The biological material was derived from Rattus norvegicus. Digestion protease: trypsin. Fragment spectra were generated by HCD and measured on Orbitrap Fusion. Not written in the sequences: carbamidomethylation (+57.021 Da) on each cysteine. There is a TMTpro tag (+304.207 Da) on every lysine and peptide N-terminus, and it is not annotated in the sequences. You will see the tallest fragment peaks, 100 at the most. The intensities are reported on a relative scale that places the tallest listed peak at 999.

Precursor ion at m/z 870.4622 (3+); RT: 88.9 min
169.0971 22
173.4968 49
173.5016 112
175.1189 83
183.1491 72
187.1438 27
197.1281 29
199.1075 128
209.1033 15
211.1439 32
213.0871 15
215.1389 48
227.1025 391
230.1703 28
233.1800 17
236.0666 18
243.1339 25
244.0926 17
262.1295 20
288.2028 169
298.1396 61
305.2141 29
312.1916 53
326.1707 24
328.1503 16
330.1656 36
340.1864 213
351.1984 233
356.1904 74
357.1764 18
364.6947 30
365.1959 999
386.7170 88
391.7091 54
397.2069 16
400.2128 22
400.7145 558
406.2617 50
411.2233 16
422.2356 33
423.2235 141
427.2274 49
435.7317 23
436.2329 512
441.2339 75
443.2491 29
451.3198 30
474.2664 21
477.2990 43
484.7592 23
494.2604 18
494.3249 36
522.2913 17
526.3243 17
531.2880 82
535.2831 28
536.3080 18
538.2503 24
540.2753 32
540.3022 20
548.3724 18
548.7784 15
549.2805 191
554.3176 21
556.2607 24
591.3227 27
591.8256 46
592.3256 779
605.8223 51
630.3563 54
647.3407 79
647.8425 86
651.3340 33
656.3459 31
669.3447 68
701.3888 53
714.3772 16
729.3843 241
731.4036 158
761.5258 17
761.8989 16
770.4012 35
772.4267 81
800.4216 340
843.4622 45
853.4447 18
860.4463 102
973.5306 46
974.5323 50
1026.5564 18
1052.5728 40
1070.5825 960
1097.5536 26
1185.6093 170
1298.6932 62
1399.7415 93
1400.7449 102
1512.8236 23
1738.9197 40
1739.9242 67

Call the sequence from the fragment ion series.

The precursor at m/z 870.4622, charge 3+, has a neutral mass of 2608.365 Da.

With water plus a proton (19.018) as the starting point, the y ladder from the C-terminus reads:
y1 175.1189: +156.1011 = R
y2 288.2028: +113.0839 = L/I
y? 474.2664: +186.0636 = a mass that would fit W, or A + D, or E + G
y? 531.2880: +57.0216 = G
y? 630.3563: +99.0683 = V
y? 731.4036: +101.0473 = T
y? 860.4463: +129.0427 = E
y? 973.5306: +113.0843 = L/I
y? 1070.5825: +97.0519 = P
y? 1185.6093: +115.0268 = D
y? 1298.6932: +113.0839 = L/I
y? 1399.7415: +101.0483 = T
y? 1512.8236: +113.0821 = L/I
y? 1738.9197: +226.0961 = a mass that would fit E + P
The last y ion falls 870.45 short of MH+, which corresponds to a stretch that the mass alone does not identify

b ladder, read from the N-terminal end, beginning with a proton (1.007):
b1 406.2617: +405.2544 = T with the terminal +304.21
b2 477.2990: +71.0373 = A
b3 592.3256: +115.0266 = D
b4 729.3843: +137.0587 = H
b5 800.4216: +71.0373 = A
b? 1097.5536: +297.1320 = a stretch that the mass alone does not identify

Given the precursor mass, the b ion at 800.4216 and the y ion at 1738.9197 break bonds that are 71.04 apart: A

That gives TADHAA{226.0961}LTLDPLETVG{186.0636}LR; these steps do not settle the rest. Leu and Ile weigh the same, so both are written L.

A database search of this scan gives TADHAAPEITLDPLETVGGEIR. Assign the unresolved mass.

- PE: calculated 226.095, observed 226.0961
- GE: calculated 186.064, observed 186.0636
Peptide mass: 2608.367 Da (calculated).

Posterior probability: 99%
Annotation: y1 = 175.1189, y2 = 288.2028, y4 = 474.2664, y5 = 531.2880, y6 = 630.3563, y7 = 731.4036, y8 = 860.4463, y9 = 973.5306, y10 = 1070.5825, y11 = 1185.6093, y12 = 1298.6932, y13 = 1399.7415, y14 = 1512.8236, y16 = 1738.9197, b1 = 406.2617, b2 = 477.2990, b3 = 592.3256, b4 = 729.3843, b4++ = 365.1959, b5 = 800.4216, b5++ = 400.7145, b6++ = 436.2329, b7++ = 484.7592, b8 = 1097.5536, b8++ = 549.2805, b9++ = 605.8223, b10++ = 656.3459, b12++ = 770.4012, y7-NH3 = 714.3772, y10-H2O = 1052.5728, b4-H2O++ = 356.1904, b5-H2O++ = 391.7091, b6-H2O = 853.4447, b6-H2O++ = 427.2274, b8-H2O++ = 540.2753, b10-H2O++ = 647.3407, a4 = 701.3888, a5 = 772.4267, int. AP = 169.0971, int. PL-CO = 183.1491, int. IT-CO = 187.1438, int. IT-H2O = 197.1281, int. PE-CO = 199.1075, int. HA = 209.1033, int. PL = 211.1439, int. DP = 213.0871, int. IT = 215.1389, int. PE = 227.1025, int. EI = 243.1339, int. GGE = 244.0926, int. APE = 298.1396, int. LDP = 326.1707, int. TLD = 330.1656, int. PEI = 340.1864, int. GGEI = 357.1764, int. APEI = 411.2233, int. PEIT = 441.2339, int. ITLD = 443.2491, int. PLETV = 540.3022, int. PEITL = 554.3176, int. PEITLD = 669.3447, cleaved tag = 305.2141, b10-H2O++ isotope = 647.8425, y9 isotope = 974.5323, y13 isotope = 1400.7449, y16 isotope = 1739.9242